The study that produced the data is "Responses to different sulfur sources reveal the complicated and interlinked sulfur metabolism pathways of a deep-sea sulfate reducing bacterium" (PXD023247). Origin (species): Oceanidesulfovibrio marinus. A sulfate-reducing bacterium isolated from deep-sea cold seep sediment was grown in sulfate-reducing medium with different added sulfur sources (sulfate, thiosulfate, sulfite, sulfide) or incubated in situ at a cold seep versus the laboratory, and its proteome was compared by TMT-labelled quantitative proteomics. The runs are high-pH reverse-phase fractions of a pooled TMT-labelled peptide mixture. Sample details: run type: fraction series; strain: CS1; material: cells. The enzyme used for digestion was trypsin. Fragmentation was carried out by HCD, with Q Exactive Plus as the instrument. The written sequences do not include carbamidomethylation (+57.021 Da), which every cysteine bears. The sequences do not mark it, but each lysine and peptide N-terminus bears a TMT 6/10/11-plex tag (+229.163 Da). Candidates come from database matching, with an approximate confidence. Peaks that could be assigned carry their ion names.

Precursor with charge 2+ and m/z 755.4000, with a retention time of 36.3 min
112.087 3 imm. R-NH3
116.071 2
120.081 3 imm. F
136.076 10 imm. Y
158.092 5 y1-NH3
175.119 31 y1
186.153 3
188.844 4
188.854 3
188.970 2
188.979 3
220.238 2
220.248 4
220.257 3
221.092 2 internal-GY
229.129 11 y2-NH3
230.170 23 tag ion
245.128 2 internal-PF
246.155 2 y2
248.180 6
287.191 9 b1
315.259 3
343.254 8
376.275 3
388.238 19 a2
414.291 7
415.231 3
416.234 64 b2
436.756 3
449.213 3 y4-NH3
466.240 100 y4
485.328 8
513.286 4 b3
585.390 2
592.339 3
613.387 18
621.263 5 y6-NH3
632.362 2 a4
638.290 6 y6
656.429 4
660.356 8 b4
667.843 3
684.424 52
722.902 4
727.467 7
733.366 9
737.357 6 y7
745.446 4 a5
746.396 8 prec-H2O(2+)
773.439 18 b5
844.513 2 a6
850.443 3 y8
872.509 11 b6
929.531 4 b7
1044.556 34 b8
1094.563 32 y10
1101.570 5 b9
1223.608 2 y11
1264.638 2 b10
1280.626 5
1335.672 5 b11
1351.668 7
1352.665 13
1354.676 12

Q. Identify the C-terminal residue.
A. Arginine, R.

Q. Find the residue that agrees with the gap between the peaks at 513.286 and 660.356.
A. gap=147.070; residue=phenylalanine (F); residue mass=147.068

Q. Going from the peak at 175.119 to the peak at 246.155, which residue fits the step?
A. It works out to 71.036, which fits alanine (A) (residue mass 71.037).

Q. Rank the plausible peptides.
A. GEPFLVGDGYAR
ID confidence: high, 99%
Other candidates: none